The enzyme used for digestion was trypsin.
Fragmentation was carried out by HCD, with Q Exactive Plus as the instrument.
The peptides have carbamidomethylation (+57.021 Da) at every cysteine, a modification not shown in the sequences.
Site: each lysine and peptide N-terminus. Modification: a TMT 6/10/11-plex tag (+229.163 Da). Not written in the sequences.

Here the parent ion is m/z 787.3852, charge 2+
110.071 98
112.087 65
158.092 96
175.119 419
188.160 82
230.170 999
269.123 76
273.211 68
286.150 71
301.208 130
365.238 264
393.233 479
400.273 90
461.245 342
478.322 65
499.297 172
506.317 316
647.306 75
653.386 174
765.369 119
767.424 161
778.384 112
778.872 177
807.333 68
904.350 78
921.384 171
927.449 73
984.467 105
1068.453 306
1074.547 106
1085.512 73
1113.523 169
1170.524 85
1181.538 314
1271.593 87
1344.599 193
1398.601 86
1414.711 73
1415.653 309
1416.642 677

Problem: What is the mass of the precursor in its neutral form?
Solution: Mass (neutral) 1572.756 Da, computed as (m/z − 1.00728) × 2.

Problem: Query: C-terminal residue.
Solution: Arginine [R].

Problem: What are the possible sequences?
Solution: YLFNCGEGTQR - 99%

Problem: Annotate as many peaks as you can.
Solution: 175.119 y1 | 461.245 y4 | 647.306 y6 | 807.333 y7 | 921.384 y8 | 1068.453 y9 | 1181.538 y10 | 393.233 b1 | 506.317 b2 | 653.386 b3 | 767.424 b4 | 927.449 b5 | 1113.523 b7 | 1271.593 b9 | 158.092 y1-17 | 286.150 y2-17 | 904.350 y8-17 | 365.238 a1 | 478.322 a2 | 778.384 prec-18^2 | 778.872 prec-17^2 | 112.087 immonium R-17 | 230.170 intact tag

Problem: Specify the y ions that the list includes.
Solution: y1, y4, y6, y7, y8, y9 and y10.

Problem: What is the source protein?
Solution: Zinc phosphodiesterase ELAC protein 2 (ELAC2, A0A8V1ANQ0), residues 81 to 91.

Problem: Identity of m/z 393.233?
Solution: The ion at m/z 393.233 is b1, corresponding to the first residue (Y), charge 1+.